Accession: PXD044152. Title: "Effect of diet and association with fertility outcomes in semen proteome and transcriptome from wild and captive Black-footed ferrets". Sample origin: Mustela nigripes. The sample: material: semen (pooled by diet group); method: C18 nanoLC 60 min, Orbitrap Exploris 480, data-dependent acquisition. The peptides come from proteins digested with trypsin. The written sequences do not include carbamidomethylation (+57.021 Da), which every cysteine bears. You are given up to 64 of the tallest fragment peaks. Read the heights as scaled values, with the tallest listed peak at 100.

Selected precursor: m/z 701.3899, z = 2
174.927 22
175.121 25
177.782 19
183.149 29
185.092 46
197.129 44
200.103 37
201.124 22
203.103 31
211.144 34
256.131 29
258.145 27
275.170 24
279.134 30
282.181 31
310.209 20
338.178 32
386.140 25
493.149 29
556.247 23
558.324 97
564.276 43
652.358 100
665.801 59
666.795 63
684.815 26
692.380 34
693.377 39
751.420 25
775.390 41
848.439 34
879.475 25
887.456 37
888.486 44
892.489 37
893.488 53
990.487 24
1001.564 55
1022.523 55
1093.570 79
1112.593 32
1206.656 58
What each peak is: [(175.12, "y1 +R"), (338.18, "y2 +Y"), (564.28, "y4 +PE"), (692.38, "y5 +K"), (892.49, "y7 +SL"), (197.13, "b2 +VP"), (310.21, "b3 +L")]
Putative IDs:
- VPLAESLKPEYR, probability 90%
Modified residues: none
Error: -0.8 ppm
Matched intensity: 14%
Order taken from the database: V1-P2, A4-E5, S6-L7, P9-E10